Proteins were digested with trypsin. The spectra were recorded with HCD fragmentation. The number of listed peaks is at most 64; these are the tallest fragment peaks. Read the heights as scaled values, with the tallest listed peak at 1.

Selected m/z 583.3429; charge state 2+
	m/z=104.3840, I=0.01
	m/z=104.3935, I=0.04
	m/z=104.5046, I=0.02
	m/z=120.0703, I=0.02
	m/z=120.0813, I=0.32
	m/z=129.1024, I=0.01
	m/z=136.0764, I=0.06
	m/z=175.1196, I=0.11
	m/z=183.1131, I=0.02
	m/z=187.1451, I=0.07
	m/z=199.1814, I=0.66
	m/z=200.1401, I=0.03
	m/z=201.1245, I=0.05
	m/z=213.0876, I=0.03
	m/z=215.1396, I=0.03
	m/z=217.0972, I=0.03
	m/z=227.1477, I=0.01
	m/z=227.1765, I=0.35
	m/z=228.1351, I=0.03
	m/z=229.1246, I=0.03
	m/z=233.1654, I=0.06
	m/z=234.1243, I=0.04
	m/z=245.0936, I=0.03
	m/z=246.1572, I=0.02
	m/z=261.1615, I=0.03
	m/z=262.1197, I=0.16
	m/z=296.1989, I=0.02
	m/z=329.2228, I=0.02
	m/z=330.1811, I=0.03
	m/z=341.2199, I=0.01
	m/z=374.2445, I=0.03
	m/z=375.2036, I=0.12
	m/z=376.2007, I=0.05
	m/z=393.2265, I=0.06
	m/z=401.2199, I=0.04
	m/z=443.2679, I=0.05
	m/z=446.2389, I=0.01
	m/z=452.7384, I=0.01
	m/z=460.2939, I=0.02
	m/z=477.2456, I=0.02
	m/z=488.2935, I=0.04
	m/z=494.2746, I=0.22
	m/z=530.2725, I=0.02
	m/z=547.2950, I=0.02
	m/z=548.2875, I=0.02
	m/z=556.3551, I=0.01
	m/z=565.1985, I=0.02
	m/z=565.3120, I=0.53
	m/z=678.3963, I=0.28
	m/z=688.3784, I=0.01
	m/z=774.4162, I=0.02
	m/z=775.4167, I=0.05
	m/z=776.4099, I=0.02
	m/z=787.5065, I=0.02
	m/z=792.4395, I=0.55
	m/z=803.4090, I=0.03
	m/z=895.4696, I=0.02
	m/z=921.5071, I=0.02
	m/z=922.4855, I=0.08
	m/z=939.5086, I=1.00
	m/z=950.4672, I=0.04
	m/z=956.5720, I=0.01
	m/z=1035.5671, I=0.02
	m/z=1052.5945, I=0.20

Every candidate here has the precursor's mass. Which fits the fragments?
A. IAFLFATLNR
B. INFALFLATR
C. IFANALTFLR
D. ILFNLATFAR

The answer is D, ILFNLATFAR. Matching the b and y ions to the spectrum gives 2 for A, 6 for B, 4 for C and 12 for D.

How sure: near certain, 99%
Peak annotations:
| m/z | ion |
|---|---|
| 120.0813 | Imm-F |
| 175.1196 | y1 |
| 199.1814 | a2 |
| 200.1401 | int. NL-CO |
| 227.1765 | b2 |
| 228.1351 | int. NL |
| 233.1654 | int. LF-CO |
| 234.1243 | int. FN-CO |
| 246.1572 | y2 |
| 261.1615 | int. LF |
| 262.1197 | int. FN |
| 374.2445 | b3 |
| 375.2036 | int. LFN |
| 376.2007 | y3-NH3 |
| 393.2265 | y3 |
| 446.2389 | int. FNLA |
| 460.2939 | a4 |
| 477.2456 | y4-NH3 |
| 488.2935 | b4 |
| 494.2746 | y4 |
| 548.2875 | y5-NH3 |
| 565.3120 | y5 |
| 678.3963 | y6 |
| 775.4167 | y7-NH3 |
| 792.4395 | y7 |
| 921.5071 | y8-H2O |
| 922.4855 | y8-NH3 |
| 939.5086 | y8 |
| 1035.5671 | y9-NH3 |
| 1052.5945 | y9 |